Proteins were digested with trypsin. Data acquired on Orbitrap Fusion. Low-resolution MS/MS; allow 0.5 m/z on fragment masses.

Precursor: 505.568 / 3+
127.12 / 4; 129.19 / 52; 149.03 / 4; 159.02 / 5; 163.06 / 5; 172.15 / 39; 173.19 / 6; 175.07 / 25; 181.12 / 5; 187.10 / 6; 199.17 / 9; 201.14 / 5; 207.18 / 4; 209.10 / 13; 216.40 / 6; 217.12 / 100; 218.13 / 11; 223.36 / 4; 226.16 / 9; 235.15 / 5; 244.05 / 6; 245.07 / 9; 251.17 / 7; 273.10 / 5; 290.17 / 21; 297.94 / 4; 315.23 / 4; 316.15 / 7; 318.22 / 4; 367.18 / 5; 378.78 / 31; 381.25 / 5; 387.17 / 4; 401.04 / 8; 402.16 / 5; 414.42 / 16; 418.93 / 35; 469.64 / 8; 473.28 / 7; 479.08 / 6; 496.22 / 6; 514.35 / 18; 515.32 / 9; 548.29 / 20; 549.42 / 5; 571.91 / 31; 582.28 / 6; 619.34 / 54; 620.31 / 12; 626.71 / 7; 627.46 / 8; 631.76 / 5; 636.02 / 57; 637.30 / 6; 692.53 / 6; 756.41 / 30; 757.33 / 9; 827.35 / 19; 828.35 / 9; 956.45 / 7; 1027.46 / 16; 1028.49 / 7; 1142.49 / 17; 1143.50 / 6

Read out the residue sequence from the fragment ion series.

With m/z 505.568 and charge 3+, the precursor has a neutral mass of 1513.682 Da.

y series, read from the C-terminus, starting from water plus a proton (19.018):
y1 175.07: +156.05 = R
y2 290.17: +115.10 = D
y4 548.29: +258.12 = tentatively E + E
y5 619.34: +71.05 = A
y6 756.41: +137.07 = H
y7 827.35: +70.94 = A
y8 956.45: +129.10 = E
y9 1027.46: +71.01 = A
y10 1142.49: +115.03 = D
Delta (MH+ - last y): 372.20 = tentatively W + W

So far the sequence reads <372.20>DAEAHA<258.12>DR, with masses in place of the unread parts.

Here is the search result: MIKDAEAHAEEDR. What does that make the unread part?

Gap 372.20 -> MIK (372.220)
Gap 258.12 -> EE (258.085)
Total: 1513.683 Da calculated, 1513.682 Da from the precursor.

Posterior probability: 99%
Fragment ions: a2+ 217.12, y11++ 636.02, y5+ 619.34, y6++ 378.78, y10++ 571.91, y6+ 756.41, y1+ 175.07, y2+ 290.17, y4+ 548.29, y7+ 827.35, y9++ 514.35, y10+ 1142.49, y7++ 414.42, y9+ 1027.46, y5+ iso1 620.31, y6+ iso1 757.33, b2+ 245.07, y7+ iso1 828.35, y8+ 956.45, y9+ iso1 1028.49, y12++ 692.53, b3++ 187.10, y10+ iso1 1143.50, y2-NH3+ 273.10, y4+ iso1 549.42